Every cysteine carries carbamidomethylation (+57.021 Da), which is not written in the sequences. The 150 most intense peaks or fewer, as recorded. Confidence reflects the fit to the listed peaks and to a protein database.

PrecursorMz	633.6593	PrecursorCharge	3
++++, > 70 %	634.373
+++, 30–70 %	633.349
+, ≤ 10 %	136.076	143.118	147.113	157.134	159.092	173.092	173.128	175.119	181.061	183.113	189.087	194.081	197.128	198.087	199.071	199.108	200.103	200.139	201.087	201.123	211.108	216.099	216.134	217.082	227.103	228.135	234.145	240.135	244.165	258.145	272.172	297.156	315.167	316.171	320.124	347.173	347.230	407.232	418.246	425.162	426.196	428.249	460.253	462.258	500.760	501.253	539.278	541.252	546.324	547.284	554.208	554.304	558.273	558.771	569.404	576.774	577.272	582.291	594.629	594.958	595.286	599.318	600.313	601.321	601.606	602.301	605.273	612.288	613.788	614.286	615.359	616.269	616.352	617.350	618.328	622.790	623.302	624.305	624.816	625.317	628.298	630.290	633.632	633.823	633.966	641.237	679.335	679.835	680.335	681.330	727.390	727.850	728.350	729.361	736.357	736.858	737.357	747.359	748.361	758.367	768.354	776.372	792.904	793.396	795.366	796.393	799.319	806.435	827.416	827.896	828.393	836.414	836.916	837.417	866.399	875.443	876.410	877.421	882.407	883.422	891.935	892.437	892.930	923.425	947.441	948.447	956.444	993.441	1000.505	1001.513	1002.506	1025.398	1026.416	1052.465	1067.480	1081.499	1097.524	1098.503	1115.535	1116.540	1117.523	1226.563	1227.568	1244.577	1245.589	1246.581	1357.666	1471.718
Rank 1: VQSLNIEN[+0.9840]GSEKHDLSK - 99%
Modified residues: deamidation on N8 | Calculated mass: 1897.9381 Da | Mass error: +9.4 ppm | Explained intensity: 34% | Bonds covered: 12 of 16 | Protein match: Thyroid receptor-interacting protein 11 (TRIP11, Q15643) | Protein's organism: Homo sapiens | Observed mass: 1897.956 Da | Order not shown by the fragments: V1-Q2, G9-K12
Identified fragments: y1 = 147.11; internal SL-CO = 173.13; internal SL-H2O = 183.11; internal SE-CO = 189.09; internal QS-H2O = 198.09; internal SE-H2O = 199.07; a2 = 200.14; internal SL = 201.12; b2-NH3 = 211.11; internal QS = 216.10; y2-H2O = 216.13; internal SE = 217.08; b2 = 228.14; y2 = 234.15; internal EK-H2O = 240.14; internal EK = 258.15; b3-H2O = 297.16; b3 = 315.17; b3 M+1 = 316.17; y3 = 347.23; b4 = 428.25; y4 = 462.26; y9^2+ = 500.76; y10^2+ = 558.27; y10^2+ M+1 = 558.77; y5-NH3 = 582.29; y5 = 599.32; y11-H2O^2+ = 613.79; y11-H2O^2+ M+1 = 614.29; y11^2+ = 622.79; y12^2+ = 679.34; y12^2+ M+1 = 679.84; y12^2+ M+2 = 680.34; y13-NH3^2+ = 727.85; y13-NH3^2+ M+1 = 728.35; y13^2+ = 736.36; y13^2+ M+1 = 736.86; y13^2+ M+2 = 737.36; b14-NH3^2+ = 768.35; y14^2+ = 792.90; y15-H2O^2+ = 827.42; y15-NH3^2+ = 827.90; y15-NH3^2+ M+1 = 828.39; y15^2+ = 836.41; y15^2+ M+1 = 836.92; y15^2+ M+2 = 837.42; y16-NH3^2+ = 891.94; y16-NH3^2+ M+1 = 892.44; y9 = 1000.51; y9 M+1 = 1001.51; y10-H2O = 1097.52; y10-NH3 = 1098.50; y10 = 1115.54; y10 M+1 = 1116.54; y11-H2O = 1226.56; y11-H2O M+1 = 1227.57; y11 = 1244.58; y11 M+1 = 1245.59; y12 = 1357.67; y13 = 1471.72

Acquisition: Sample source (organism): Homo sapiens. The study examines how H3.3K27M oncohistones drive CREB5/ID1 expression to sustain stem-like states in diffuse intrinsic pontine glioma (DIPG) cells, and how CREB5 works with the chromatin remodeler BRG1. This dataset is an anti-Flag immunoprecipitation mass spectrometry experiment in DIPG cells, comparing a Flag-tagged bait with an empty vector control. Proteins were proteolysed with trypsin. The peptide ions were fragmented by HCD; the mass spectrometer was Q Exactive HF.